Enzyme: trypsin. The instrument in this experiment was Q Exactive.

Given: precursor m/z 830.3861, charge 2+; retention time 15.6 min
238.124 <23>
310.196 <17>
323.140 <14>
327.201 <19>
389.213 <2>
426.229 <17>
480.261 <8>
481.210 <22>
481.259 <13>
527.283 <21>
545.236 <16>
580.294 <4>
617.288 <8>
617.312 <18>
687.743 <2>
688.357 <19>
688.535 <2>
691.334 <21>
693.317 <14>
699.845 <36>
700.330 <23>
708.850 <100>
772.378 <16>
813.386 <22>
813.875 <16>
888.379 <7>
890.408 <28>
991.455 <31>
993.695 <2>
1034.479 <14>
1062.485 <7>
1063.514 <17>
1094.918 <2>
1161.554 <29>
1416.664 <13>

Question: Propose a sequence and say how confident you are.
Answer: DQPGTVATSDAHGTFR
Confidence: confident

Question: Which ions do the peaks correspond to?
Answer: b3-H2O 323.140, y4 480.261, b5-H2O 481.210, int. PGTVAT 527.283, y5 617.312, y6 688.357, y14-H2O^2+ 699.845, y14-NH3^2+ 700.330, y14^2+ 708.850, y8 890.408, y9 991.455, y10 1062.485, y11 1161.554, y14 1416.664

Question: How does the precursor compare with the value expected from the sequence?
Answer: Computed m/z 830.3897, giving -4.3 ppm error.